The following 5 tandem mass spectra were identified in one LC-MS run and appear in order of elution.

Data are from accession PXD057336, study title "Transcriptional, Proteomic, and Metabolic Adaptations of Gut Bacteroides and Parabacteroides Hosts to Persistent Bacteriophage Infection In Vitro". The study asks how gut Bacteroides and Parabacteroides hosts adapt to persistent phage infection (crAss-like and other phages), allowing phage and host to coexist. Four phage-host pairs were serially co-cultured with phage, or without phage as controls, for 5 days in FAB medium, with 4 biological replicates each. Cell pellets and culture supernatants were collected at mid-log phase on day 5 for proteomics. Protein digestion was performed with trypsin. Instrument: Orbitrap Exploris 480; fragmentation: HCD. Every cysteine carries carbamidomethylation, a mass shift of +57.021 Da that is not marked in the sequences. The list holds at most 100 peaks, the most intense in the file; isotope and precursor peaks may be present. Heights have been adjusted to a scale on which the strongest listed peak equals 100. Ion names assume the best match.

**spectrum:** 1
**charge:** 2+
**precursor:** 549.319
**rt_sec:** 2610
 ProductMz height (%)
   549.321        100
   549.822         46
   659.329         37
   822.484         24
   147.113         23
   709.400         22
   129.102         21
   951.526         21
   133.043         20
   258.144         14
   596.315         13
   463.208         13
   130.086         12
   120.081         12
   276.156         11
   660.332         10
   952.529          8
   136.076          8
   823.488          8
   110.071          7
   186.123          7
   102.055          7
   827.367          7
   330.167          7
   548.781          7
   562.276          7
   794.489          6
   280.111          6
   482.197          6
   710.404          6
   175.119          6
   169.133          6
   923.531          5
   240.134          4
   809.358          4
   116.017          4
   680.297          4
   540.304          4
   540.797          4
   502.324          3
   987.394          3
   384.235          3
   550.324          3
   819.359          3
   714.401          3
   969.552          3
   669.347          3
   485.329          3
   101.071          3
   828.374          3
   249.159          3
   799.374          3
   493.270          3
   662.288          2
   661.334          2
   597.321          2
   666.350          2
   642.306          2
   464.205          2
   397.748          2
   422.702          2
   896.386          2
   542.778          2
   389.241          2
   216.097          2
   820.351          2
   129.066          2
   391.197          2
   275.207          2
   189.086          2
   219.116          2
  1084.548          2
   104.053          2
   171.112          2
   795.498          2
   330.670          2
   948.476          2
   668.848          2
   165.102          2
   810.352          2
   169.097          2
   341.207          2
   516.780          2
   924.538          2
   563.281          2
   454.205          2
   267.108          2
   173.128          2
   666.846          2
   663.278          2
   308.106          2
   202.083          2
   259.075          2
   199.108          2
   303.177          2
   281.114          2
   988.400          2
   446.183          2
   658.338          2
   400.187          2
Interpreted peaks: y1 +K 147.113 | y2 +E 276.156 | y3 +I 389.241 | y4 +L 502.324 | y6 +PD 714.401 | b3 +LNR 384.235 | b5 +PD 596.315 | b6 +L 709.400 | b7 +I 822.484 | b8 +E 951.526 | y1-H2O 129.102 | y1-NH3 130.086 | y2-H2O 258.144 | a7 794.489 | a8 923.531 | precursor++ 549.321 | imm. E 102.055 | precursor++ isotope 549.822 | precursor++ 2nd isotope 550.324 | b5 isotope 597.321 | b6 isotope 710.404 | a7 isotope 795.498 | b7 isotope 823.488 | a8 isotope 924.538 | b8 isotope 952.529
Candidate peptides:
- LNRPDLIEK	very strong
Elemental formula: C48H84N14O15

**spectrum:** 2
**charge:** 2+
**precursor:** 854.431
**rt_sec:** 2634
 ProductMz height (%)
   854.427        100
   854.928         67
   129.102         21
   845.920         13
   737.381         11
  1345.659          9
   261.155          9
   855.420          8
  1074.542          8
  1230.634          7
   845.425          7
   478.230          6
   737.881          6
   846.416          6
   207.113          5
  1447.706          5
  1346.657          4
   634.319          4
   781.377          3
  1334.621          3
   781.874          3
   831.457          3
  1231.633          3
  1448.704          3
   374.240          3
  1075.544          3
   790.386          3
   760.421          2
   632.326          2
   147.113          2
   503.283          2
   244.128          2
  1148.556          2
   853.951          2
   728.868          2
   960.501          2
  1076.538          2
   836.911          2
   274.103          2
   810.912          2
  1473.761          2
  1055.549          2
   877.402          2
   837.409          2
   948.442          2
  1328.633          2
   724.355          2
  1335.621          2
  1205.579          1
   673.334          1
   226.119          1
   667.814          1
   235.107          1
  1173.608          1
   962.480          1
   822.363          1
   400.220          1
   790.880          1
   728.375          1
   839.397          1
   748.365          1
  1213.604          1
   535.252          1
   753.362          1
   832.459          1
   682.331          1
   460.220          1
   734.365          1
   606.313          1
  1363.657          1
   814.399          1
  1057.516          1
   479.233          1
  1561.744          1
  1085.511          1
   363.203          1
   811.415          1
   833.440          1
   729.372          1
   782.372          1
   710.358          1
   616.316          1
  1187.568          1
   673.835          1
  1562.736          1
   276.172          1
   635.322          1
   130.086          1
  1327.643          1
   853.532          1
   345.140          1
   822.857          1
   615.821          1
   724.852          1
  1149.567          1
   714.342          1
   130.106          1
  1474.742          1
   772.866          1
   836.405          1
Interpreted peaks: y1 +K 147.113 | y2 +N 261.155 | y3 +I 374.240 | y4 +E 503.283 | y5 +E 632.326 | y6 +K 760.421 | y7 +A 831.457 | y8 +E 960.501 | y9 +N 1074.542 | y10 +V 1173.608 | y11 +G 1230.634 | y11++ 615.821 | y12 +D 1345.659 | y12++ 673.334 | y13 +K 1473.761 | y13++ 737.381 | y14++ +F 810.912 | b2 +SF 235.107 | b3 +K 363.203 | b4 +D 478.230 | b5 +G 535.252 | b6 +V 634.319 | b7 +N 748.365 | b8 +E 877.402 | b9 +A 948.442 | b11 +KE 1205.579 | b12 +E 1334.621 | b12++ 667.814 | b13 +I 1447.706 | b13++ 724.355 | b14 +N 1561.744 | b14++ 781.377 | y1-H2O 129.102 | y1-NH3 130.086 | y2-NH3 244.128 | y9-NH3 1057.516 | y11-NH3 1213.604 | y12-H2O 1327.643 | y12-NH3 1328.633 | y13-H2O++ 728.375 | y13-NH3++ 728.868 | b4-H2O 460.220 | b11-H2O 1187.568 | b14-NH3++ 772.866 | a2 207.113 | precursor-H2O++ 845.425 | precursor-NH3++ 845.920 | precursor++ 854.427 | FK internal 276.172 | KDGV internal 400.220 | y1-H2O isotope 130.106 | b4 isotope 479.233 | b6 isotope 635.322 | y12++ isotope 673.835 | b13++ isotope 724.852 | y13-NH3++ isotope 729.372 | y13++ isotope 737.881 | b14++ isotope 781.874 | b14++ 2nd isotope 782.372 | y14++ isotope 811.415 | y7 isotope 832.459 | precursor-NH3++ isotope 846.416 | precursor++ isotope 854.928 | y9 isotope 1075.544 | y9 2nd isotope 1076.538 | y11 isotope 1231.633 | b12 isotope 1335.621 | y12 isotope 1346.657 | b13 isotope 1448.704 | b14 isotope 1562.736
Candidate peptides:
- SFKDGVNEAKEEINK	very strong
Elemental formula: C73H118N20O27

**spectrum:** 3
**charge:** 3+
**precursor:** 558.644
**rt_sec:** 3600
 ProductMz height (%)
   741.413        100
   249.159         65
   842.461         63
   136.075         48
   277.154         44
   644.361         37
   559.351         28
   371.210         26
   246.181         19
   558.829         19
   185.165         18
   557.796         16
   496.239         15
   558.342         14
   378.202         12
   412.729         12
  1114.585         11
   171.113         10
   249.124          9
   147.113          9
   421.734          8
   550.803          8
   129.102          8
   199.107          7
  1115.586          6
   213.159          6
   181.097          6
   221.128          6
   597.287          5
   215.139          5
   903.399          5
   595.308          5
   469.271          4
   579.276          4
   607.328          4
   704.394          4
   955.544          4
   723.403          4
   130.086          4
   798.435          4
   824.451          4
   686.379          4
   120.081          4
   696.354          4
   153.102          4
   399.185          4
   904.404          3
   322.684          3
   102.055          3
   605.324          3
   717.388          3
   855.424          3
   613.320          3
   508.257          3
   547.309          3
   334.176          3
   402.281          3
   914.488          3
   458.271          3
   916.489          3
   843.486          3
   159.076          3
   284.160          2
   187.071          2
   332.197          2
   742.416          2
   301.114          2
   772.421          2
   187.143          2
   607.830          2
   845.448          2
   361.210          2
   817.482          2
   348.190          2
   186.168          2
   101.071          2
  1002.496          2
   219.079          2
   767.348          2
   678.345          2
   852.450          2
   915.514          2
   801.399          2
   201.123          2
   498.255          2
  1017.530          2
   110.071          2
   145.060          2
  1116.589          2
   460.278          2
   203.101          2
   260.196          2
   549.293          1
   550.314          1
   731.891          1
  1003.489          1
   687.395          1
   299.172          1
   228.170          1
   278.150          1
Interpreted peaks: y1 +K 147.113 | y3 +VR 402.281 | y6 +AED 717.388 | y7 +Q 845.448 | y8 +A 916.489 | y9 +T 1017.530 | y10 +P 1114.585 | y11++ +V 607.328 | b2 +LV 213.159 | y1-H2O 129.102 | y1-NH3 130.086 | a2 185.165 | imm. Q 101.071 | imm. E 102.055 | imm. F 120.081 | a2 isotope 186.168 | y11++ isotope 607.830 | y10 isotope 1115.586 | y10 2nd isotope 1116.589
Candidate peptides:
- LVTFVPTAQAEDVRK	strong
Elemental formula: C75H124N20O23
Further peaks fit a co-eluting peptide: DANLVNSLSGK [z=2] - b2 187.071 | b3 301.114 | y6 605.324 | y7 704.394 | y8 817.482

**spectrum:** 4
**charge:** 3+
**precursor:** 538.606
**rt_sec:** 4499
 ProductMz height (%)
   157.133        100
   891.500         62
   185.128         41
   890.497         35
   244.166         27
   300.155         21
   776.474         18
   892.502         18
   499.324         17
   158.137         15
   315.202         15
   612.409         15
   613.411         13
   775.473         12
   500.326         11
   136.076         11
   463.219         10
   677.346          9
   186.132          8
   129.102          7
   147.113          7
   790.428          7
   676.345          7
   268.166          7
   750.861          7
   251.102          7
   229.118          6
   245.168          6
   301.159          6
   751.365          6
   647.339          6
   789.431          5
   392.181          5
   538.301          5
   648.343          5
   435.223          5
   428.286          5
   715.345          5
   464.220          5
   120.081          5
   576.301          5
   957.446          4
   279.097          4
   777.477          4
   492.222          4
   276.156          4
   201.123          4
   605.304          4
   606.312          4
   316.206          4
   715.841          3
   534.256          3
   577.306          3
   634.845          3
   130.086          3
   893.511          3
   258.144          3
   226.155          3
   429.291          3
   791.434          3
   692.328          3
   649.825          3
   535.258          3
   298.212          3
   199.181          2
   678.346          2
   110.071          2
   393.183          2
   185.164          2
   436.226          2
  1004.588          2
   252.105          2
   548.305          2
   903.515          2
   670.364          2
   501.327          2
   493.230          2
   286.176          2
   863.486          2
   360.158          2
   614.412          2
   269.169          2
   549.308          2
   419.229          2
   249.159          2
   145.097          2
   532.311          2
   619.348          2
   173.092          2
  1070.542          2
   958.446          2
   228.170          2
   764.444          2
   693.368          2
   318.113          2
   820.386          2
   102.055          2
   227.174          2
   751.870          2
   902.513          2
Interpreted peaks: y1 +K 147.113 | y2 +E 276.156 | y6 692.328 | y7 +Q 820.386 | y8 +H 957.446 | y11++ +DLL 649.825 | y12++ +M 715.345 | y13++ +A 750.861 | b2 +IA 185.128 | y1-H2O 129.102 | y1-NH3 130.086 | y2-H2O 258.144 | a2 157.133 | AMD internal 318.113 | MDL internal 360.158 | imm. E 102.055 | imm. H 110.071 | a2 isotope 158.137 | b2 isotope 186.132 | y12++ isotope 715.841 | y13++ isotope 751.365 | y13++ 2nd isotope 751.870 | y8 isotope 958.446
Candidate peptides:
- IAMDLLHQGMIDEK	very strong
Elemental formula: C69H116N18O22S2
Further peaks fit a co-eluting peptide: ALDYIALAPK [z=2] - y2 244.166 | b3 300.155 | y3 315.202 | y4 428.286 | b4 463.219 | y5 499.324 | b5 576.301 | y6 612.409 | b6 647.339 | y7 775.473 | y8 890.497

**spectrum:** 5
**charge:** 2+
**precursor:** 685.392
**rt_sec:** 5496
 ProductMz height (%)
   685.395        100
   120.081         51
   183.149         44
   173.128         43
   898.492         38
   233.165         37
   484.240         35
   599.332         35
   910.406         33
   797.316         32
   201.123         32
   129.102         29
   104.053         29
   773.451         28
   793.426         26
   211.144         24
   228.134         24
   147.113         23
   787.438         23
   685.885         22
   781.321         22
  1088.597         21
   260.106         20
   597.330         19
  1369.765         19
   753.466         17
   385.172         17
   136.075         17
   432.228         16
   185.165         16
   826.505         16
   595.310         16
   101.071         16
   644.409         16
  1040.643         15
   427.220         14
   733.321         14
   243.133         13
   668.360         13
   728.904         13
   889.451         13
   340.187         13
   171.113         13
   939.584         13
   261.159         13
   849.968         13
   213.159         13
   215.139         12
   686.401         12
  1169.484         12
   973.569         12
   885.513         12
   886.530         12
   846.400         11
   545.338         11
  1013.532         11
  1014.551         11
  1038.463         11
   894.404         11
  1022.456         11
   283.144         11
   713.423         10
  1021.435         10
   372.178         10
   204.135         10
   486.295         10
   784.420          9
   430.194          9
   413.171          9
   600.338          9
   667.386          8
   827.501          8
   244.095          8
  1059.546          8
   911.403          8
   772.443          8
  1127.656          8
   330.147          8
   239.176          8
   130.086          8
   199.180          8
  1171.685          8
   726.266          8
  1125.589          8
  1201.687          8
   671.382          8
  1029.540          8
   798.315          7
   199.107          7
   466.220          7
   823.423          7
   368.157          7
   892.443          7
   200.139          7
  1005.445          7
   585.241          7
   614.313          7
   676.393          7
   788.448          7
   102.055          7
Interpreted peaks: y1 +K 147.113 | y4 +PLE 486.295 | y6 +IN 713.423 | y7 +I 826.505 | y8 +L 939.584 | y9 +T 1040.643 | y10 +M 1171.685 | b2 +TP 199.107 | b3 +M 330.147 | y1-H2O 129.102 | y1-NH3 130.086 | a2 171.113 | precursor-H2O++ 676.393 | precursor++ 685.395 | imm. E 102.055 | imm. M 104.053 | y7 isotope 827.501
Candidate peptides:
- TPMTLIINPLEK	strong
Elemental formula: C62H108N14O18S
Further peaks fit a co-eluting peptide: IFPIESPAIDSIEVNKVGK [z=3] - y2 204.135 | b2 261.159 | y5 545.338 | b5 600.338 | y6 644.409 | y7 773.451 | b7 784.420 | y9 973.569 | y10 1088.597 | y11 1201.687 | y13 1369.765